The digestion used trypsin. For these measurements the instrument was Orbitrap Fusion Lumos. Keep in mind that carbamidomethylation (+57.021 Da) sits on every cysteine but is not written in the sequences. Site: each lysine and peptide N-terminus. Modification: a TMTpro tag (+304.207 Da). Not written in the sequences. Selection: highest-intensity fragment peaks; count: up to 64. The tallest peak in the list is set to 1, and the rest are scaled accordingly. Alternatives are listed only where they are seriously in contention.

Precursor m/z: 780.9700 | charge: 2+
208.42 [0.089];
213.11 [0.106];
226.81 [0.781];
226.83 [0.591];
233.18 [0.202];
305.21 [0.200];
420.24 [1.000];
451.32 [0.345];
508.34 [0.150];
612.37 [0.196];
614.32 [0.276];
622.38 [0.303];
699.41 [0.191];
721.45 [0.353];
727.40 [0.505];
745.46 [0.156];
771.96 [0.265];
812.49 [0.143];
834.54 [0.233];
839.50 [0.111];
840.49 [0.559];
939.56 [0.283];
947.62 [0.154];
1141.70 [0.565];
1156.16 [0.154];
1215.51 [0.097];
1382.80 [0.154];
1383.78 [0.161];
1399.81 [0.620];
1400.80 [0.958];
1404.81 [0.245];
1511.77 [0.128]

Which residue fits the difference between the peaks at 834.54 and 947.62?
The distance between the peaks is 113.08, which fits the residue mass of leucine or isoleucine (L/I), 113.08.

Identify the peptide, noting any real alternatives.
DGHLIVNGK, 0.99

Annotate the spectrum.
420.24 -> b1; 1141.70 -> y8; 840.49 -> b5; 727.40 -> b4; 721.45 -> y4; 451.32 -> y1; 622.38 -> y3; 939.56 -> b6; 614.32 -> b3; 771.96 -> p-H2O²⁺; 834.54 -> y5; 305.21 -> cleaved tag; 699.41 -> a4; 947.62 -> y6; 508.34 -> y2; 812.49 -> a5

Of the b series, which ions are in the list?
b1, b3, b4, b5 and b6.